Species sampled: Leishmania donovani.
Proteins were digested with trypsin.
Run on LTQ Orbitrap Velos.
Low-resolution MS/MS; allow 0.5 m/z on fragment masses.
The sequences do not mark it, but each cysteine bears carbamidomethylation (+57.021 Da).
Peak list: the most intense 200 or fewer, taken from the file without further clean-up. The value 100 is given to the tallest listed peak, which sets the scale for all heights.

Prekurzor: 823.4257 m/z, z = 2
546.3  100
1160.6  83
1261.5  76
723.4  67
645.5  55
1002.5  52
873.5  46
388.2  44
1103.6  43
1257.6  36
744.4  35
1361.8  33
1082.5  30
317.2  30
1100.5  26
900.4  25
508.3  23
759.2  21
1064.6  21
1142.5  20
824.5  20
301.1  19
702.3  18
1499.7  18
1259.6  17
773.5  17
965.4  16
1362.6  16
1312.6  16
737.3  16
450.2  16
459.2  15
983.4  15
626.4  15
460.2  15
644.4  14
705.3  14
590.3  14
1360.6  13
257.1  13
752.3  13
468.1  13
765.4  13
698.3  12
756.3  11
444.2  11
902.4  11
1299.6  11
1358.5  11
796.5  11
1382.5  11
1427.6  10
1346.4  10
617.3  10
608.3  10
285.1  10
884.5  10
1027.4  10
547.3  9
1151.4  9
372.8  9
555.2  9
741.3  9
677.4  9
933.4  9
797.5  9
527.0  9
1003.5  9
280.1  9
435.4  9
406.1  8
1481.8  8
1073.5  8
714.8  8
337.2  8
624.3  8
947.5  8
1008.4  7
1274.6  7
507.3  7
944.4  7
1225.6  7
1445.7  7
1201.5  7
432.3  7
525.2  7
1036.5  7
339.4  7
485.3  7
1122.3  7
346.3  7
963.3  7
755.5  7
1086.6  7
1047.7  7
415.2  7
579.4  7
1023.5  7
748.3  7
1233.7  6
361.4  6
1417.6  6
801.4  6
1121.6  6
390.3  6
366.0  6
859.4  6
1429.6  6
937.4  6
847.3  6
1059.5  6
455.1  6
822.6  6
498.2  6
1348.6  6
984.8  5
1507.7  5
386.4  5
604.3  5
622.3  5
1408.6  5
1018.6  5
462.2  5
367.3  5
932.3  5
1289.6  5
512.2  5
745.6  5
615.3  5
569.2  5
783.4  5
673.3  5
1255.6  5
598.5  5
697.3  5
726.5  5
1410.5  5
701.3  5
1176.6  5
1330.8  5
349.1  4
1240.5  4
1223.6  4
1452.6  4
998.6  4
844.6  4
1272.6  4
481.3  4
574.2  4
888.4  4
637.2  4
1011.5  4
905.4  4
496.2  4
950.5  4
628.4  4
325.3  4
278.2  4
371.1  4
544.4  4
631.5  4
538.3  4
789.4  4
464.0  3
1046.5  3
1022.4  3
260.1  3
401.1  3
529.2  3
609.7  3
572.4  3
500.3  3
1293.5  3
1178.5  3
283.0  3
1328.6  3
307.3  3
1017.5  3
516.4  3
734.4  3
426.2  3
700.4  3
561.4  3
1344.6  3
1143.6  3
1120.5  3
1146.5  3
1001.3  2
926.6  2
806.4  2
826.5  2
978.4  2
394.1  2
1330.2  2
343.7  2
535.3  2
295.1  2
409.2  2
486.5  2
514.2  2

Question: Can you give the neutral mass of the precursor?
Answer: The expression (m/z − 1.00728) × 2 evaluates to 1644.837 Da.

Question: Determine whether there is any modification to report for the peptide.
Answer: Modifications to report: none.

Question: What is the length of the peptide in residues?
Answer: 17 residues.

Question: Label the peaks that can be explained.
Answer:
- 317.2: y3 +AVK
- 388.2: y4 +A
- 459.2: y5 +A
- 546.3: y6 +S
- 645.5: y7 +V
- 744.4: y8 +V
- 372.8: y8^2+
- 873.5: y9 +E
- 1002.5: y10 +E
- 1103.6: y11 +T
- 1160.6: y12 +G
- 1261.5: y13 +T
- 1348.6: y14 +S
- 1445.7: y15 +P
- 723.4: y15^2+
- 644.4: b7
- 902.4: b9 +EE
- 1001.3: b10 +V
- 1100.5: b11 +V
- 1499.7: b16
- 1142.5: y12-H2O
- 280.1: b3-H2O
- 468.1: b5-H2O
- 525.2: b6-H2O
- 983.4: b10-H2O
- 1082.5: b11-H2O
- 1240.5: b13-H2O
- 1481.8: b16-H2O
- 547.3: y6 M+1
- 1003.5: y10 M+1

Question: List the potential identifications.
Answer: EAPSTGTEEVVSAAAVK
Assignment confidence: confident